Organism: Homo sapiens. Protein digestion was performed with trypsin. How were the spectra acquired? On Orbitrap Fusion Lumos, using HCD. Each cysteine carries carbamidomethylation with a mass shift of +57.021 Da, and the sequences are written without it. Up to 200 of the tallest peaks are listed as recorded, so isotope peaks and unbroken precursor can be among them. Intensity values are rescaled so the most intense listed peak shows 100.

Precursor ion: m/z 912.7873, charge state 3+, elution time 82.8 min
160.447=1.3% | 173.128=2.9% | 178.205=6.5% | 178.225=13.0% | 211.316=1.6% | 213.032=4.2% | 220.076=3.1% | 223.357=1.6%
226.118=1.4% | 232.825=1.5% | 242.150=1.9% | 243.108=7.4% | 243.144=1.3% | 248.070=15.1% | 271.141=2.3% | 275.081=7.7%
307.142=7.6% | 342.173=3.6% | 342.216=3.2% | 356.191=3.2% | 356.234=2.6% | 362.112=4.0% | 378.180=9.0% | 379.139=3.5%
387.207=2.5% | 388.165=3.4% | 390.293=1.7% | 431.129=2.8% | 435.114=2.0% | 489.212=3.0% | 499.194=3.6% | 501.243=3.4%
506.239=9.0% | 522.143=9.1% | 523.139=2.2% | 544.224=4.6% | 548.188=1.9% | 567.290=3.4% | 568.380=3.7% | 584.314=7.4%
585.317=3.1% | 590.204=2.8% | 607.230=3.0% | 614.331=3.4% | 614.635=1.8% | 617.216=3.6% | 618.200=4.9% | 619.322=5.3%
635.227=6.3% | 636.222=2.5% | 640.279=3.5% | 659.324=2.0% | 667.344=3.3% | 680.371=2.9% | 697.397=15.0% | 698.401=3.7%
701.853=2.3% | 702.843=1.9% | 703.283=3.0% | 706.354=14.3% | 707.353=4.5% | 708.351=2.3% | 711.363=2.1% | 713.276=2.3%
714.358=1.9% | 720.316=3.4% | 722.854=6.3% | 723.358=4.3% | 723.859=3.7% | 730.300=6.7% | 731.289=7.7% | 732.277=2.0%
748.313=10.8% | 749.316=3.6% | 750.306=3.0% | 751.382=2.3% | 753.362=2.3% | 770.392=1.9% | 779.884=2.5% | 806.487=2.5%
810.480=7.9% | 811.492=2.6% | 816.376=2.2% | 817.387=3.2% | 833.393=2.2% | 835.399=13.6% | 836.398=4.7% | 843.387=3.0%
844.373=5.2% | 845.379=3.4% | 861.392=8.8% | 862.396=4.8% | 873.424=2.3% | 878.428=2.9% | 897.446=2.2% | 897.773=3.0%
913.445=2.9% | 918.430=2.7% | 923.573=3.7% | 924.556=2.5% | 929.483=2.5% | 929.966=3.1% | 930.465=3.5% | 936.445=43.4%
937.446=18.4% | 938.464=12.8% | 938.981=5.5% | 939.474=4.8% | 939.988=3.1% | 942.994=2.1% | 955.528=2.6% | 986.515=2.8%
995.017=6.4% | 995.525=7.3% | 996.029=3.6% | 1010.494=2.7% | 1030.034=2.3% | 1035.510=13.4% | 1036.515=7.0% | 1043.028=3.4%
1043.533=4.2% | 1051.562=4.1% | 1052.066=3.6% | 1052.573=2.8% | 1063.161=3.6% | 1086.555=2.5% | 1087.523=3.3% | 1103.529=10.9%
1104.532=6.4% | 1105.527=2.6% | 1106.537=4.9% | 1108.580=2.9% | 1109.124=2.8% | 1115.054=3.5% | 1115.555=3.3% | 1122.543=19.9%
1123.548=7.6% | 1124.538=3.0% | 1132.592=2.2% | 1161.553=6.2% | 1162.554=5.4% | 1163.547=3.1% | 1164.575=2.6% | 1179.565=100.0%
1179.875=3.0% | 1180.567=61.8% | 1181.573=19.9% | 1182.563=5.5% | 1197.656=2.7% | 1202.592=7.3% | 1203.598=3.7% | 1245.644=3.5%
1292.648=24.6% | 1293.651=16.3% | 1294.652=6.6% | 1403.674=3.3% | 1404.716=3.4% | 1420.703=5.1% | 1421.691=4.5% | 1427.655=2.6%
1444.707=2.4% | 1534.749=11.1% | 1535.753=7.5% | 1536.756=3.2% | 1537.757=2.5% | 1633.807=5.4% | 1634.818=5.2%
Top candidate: SCNCLLLK[GG]VNQIGSVTESLQACK
P(correct): 99%
PTMs: a diglycine remnant of ubiquitin on K8
Chemical formula: C112H194N34O39S3
Precursor error: -0.1 ppm
Explained intensity: 72%
Cleavages seen: 20 of 22
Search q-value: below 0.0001
Species: Homo sapiens
Neutral mass: 2735.340 Da
Stretches of unproven order: S1-C2, C22-K23
Peaks accounted for:
307.142 y2
378.180 y3
506.239 y4
619.322 y5
706.354 y6
835.399 y7
936.445 y8
1035.510 y9
1122.543 y10
1179.565 y11
1292.648 y12
1420.703 y13
1534.749 y14
1633.807 y15
995.017 y17++
1051.562 y18++
248.070 b2
362.112 b3
522.143 b4
635.227 b5
748.313 b6
861.392 b7
1103.529 b8
1202.592 b9
1444.707 b11
722.854 b11++
489.212 y4-NH3
817.387 y7-H2O
918.430 y8-H2O
1161.553 y11-H2O
1403.674 y13-NH3
701.853 y13-H2O++
929.483 y16-H2O++
929.966 y16-NH3++
986.515 y17-NH3++
617.216 b5-H2O
618.200 b5-NH3
730.300 b6-H2O
731.289 b6-NH3
843.387 b7-H2O
844.373 b7-NH3
770.392 b12-H2O++
220.076 a2
607.230 a5
720.316 a6
242.150 int(QI)
243.108 int(NQ)
275.081 int(CN)
342.173 int(VNQ)
342.216 int(K[GG]V)
356.191 int(NQI)
387.207 int(CLL)
388.165 int(NCL)
435.114 int(CNC)
568.380 int(LLK[GG]V)
584.314 int(K[GG]VNQ)
585.317 int(K[GG]VNQ) M+1
707.353 y6 M+1
708.351 y6 M+2
723.358 b11++ M+1
723.859 b11++ M+2
749.316 b6 M+1
836.398 y7 M+1
845.379 b7-NH3 M+1
862.396 b7 M+1
930.465 y16-NH3++ M+1
937.446 y8 M+1
995.525 y17++ M+1
996.029 y17++ M+2
1036.515 y9 M+1
1052.066 y18++ M+1
1052.573 y18++ M+2
1104.532 b8 M+1
1105.527 b8 M+2
1123.548 y10 M+1
1162.554 y11-H2O M+1
1180.567 y11 M+1
1181.573 y11 M+2
1203.598 b9 M+1
1293.651 y12 M+1
1294.652 y12 M+2
1535.753 y14 M+1
1536.756 y14 M+2
1537.757 y14 M+3
1634.818 y15 M+1